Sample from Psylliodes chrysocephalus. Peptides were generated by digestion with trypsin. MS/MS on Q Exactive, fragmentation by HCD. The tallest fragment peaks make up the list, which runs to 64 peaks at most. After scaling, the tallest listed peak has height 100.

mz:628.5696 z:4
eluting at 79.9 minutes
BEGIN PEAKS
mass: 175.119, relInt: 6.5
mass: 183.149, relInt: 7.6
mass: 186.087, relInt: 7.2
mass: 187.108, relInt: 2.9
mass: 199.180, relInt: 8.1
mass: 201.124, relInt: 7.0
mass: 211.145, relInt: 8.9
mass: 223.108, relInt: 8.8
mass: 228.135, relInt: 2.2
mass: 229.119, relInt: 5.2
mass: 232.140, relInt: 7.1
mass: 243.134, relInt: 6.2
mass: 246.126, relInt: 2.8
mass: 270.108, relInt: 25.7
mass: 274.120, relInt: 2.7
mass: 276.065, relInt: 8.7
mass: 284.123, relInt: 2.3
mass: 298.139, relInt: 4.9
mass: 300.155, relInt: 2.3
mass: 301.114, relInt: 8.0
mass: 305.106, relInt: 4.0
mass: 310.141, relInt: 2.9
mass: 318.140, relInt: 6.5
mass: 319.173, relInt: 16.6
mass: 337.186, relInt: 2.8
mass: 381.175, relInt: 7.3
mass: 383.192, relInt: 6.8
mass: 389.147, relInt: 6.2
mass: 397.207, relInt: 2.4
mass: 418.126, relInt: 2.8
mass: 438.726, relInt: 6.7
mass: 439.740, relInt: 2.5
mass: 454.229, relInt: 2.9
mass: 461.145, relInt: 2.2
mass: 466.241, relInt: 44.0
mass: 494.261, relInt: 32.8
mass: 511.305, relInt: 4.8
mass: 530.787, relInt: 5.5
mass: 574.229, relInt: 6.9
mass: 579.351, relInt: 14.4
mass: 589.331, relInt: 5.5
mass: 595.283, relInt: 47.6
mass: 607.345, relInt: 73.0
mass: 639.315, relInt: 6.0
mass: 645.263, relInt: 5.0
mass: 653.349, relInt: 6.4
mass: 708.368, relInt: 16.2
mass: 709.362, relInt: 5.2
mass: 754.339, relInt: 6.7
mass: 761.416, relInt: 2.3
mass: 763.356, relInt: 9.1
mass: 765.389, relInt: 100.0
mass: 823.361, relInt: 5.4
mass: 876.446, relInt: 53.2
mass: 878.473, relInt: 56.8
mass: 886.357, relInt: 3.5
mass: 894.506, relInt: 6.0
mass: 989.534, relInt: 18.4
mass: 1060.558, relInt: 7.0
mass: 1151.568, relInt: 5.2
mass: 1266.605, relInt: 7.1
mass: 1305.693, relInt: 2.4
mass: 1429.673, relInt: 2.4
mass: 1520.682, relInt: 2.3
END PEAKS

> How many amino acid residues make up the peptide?
24 residues.

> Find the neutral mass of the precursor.
The m/z less the proton mass (1.00728), all multiplied by 4, is 2510.249 Da.

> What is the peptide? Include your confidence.
LPPDALPGDLAGQDC[Carbamidomethyl]ILGLEFSGR
Confidence: confident, 99%

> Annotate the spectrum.
175.119 (y1), 183.149 (a2), 186.087 (int GQ), 201.124 (int DL-CO), 211.145 (b2), 229.119 (int DL), 232.140 (y2), 243.134 (int LE), 246.126 (int C[Carbamidomethyl]I-CO), 270.108 (int PGD), 274.120 (int C[Carbamidomethyl]I), 276.065 (int DC[Carbamidomethyl]), 284.123 (int PDA), 300.155 (int DAL), 301.114 (int GQD), 310.141 (int PPD), 319.173 (y3), 381.175 (int PPDA), 383.192 (y7++), 389.147 (int DC[Carbamidomethyl]I), 397.207 (int PDAL), 439.740 (y8++), 454.229 (int PGDLA), 461.145 (int GQDC[Carbamidomethyl]), 466.241 (y4), 494.261 (b5), 579.351 (a6), 589.331 (b6-H2O), 595.283 (y5), 607.345 (b6), 708.368 (y6), 761.416 (b8), 765.389 (y7), 876.446 (b9), 878.473 (y8), 989.534 (b10), 1060.558 (b11), 1266.605 (y11)

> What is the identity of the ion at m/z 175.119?
It is y1 at m/z 175.119: the last residue (R), charge 1+.

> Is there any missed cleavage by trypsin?
Missed cleavages: none.

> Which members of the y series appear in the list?
y1, y2, y3, y4, y5, y6, y7, y8 and y11.